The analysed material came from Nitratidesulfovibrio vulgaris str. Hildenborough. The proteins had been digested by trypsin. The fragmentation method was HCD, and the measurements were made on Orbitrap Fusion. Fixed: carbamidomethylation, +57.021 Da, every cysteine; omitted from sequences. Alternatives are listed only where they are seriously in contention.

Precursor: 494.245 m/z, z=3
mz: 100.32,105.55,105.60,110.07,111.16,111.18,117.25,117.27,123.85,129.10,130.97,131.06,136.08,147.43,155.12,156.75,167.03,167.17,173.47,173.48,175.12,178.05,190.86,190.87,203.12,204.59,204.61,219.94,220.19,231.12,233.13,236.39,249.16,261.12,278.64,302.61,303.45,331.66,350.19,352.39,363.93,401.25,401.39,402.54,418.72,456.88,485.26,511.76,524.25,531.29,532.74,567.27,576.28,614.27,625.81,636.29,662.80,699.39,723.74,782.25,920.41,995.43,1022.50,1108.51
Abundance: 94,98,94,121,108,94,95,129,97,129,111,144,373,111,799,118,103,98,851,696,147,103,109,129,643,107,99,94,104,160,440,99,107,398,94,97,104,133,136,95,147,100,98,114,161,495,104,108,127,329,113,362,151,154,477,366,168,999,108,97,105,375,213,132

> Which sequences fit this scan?
1. VMVEGEHPEQVAR	99%

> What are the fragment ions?
| m/z | ion |
|---|---|
| 699.39 | y6 |
| 203.12 | a2 |
| 625.81 | y11 2+ |
| 567.27 | y10-H2O 2+ |
| 1022.50 | y9 |
| 418.72 | y7 2+ |
| 231.12 | b2 |
| 576.28 | y10 2+ |
| 175.12 | y1 |
| 350.19 | y6 2+ |
| 110.07 | imm. H |
| 511.76 | y9 2+ |

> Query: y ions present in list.
y1, y6, y7, y9, y10 and y11.

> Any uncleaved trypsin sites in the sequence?
No, none.

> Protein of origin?
Phosphoglucosamine mutase (glmM, Q72CK1), residues 424 to 436.